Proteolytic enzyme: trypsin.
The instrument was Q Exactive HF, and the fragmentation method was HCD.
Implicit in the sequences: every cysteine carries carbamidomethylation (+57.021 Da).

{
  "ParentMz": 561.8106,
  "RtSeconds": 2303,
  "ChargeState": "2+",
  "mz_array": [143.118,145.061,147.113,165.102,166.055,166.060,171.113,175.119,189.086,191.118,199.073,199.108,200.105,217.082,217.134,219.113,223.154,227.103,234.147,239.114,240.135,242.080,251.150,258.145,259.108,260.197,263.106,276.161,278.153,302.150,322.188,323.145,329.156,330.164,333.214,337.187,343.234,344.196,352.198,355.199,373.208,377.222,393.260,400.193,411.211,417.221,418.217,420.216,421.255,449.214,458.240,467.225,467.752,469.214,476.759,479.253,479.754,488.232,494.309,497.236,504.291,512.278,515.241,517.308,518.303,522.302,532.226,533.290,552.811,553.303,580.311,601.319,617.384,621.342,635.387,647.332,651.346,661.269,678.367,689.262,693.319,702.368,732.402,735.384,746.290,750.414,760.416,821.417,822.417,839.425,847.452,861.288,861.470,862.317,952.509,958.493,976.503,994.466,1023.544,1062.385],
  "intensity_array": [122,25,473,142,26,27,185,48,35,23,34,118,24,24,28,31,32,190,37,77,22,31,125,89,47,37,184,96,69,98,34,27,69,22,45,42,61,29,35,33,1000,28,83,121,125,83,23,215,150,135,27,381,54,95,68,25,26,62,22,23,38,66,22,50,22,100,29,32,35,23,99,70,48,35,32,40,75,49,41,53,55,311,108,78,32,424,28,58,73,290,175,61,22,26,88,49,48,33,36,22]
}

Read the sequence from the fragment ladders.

The precursor m/z of 561.8106 at charge 2+ translates to a neutral mass of 1121.607 Da.

From a start of water plus a proton (19.018), the y ions read from the C-terminal end:
y1 147.113: +128.095 = K
y3 373.208: +226.095 = a gap that fits E + P (order open)
y4 488.232: +115.024 = D
y5 601.319: +113.087 = L/I
y6 702.368: +101.049 = T
y7 839.425: +137.057 = H
y8 952.509: +113.084 = L/I
y9 1023.544: +71.035 = A
The last y ion falls 99.07 short of MH+, which corresponds to V

b series, reading in from the N-terminus, initial value a proton (1.007):
b2 171.113: +170.106 = a gap that fits A + V, or G + L/I (order open)
b4 421.255: +250.142 = a gap that fits H + L/I (order open)
b5 522.302: +101.047 = T
b6 635.387: +113.085 = L/I
b7 750.414: +115.027 = D
b9 976.503: +226.089 = a gap that fits E + P (order open)
Gap from the last b ion to MH+ - H2O: 128.10 = K

That gives VALHTLD{226.089}K; these steps do not settle the rest. I and L are not distinguished.

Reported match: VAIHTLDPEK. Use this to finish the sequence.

226.089: PE, 226.095 by calculation
Total: 1121.608 Da calculated, 1121.607 Da from the precursor.

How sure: 0.99
Ions assigned: y3 = 373.208; y1 = 147.113; b7 = 750.414; internal-HTLD = 467.225; y6 = 702.368; y7 = 839.425; y7^2 = 420.216; internal-PE = 227.103; b2 = 171.113; b4 = 421.255; internal-IH = 251.150; y7-H2O^2 = 411.211; a2 = 143.118; internal-PE-CO = 199.108; b7-H2O = 732.402; b5 = 522.302; y2-H2O = 258.145; y8 = 952.509; a4 = 393.260; internal-HT = 239.114; y5 = 601.319; y8^2 = 476.759; y9^2 = 512.278; y4 = 488.232; y7-H2O = 821.417; y8-H2O^2 = 467.752; b9-H2O = 958.493; b9 = 976.503; b5-H2O = 504.291; y9 = 1023.544; internal-IHT = 352.198; parent-H2O^2 = 552.811; internal-AIH = 322.188; y3-H2O = 355.199; b6 = 635.387; internal-IH-CO = 223.154; b9-H2O^2 = 479.754; parent-NH3^2 = 553.303; internal-TLD = 330.164; a5 = 494.309